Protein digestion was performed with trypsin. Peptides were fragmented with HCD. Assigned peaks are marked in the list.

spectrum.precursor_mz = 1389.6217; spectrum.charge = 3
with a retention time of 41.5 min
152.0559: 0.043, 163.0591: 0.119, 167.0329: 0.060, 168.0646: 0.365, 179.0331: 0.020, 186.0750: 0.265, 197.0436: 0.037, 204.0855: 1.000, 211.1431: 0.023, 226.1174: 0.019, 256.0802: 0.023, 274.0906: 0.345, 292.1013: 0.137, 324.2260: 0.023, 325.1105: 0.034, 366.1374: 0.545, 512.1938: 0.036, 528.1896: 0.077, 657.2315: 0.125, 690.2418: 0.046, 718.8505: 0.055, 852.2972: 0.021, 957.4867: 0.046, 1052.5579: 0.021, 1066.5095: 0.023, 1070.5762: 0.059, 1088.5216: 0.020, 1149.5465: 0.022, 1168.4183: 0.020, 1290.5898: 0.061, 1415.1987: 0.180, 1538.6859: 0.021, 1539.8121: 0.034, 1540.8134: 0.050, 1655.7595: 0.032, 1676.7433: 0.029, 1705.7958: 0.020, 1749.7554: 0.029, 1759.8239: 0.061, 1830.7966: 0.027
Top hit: unknown
Neutral mass: 4165.843 Da